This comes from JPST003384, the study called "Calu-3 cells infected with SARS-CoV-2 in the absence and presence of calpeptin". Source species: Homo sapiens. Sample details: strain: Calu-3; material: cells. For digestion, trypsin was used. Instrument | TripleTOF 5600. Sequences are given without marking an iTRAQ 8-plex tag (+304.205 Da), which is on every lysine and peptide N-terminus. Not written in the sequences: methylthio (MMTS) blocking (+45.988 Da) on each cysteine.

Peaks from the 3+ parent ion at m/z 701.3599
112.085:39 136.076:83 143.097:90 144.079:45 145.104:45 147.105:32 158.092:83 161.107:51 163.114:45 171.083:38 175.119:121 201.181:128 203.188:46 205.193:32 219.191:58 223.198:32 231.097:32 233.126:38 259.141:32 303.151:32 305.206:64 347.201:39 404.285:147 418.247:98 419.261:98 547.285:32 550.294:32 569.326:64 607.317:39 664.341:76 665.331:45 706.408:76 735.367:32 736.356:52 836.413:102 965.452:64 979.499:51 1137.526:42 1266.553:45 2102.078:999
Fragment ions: 175.119 = y1; 347.201 = y3; 418.247 = y4; 547.285 = y5; 735.367 = y7; 836.413 = y8; 965.452 = y9; 1266.553 = y12; 404.285 = b1; 158.092 = y1-NH3; 259.141 = y2-NH3; 706.408 = b3-NH3; 2102.078 = prec; 136.076 = imm(Y)
Rank 1: VYRIEGDETSTEAATR - 0.99
Molecular formula: C81[13C]7H144N25[15N]O33 | Precursor mass error: -0.7 ppm | Matched intensity: 59% | Bond coverage: 9 of 15 | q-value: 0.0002 | Taxon: Homo sapiens | Precursor neutral mass: 2101.058 Da | Stretches of unproven order: Y2-I4, E5-D7, S10-T11, A14-T15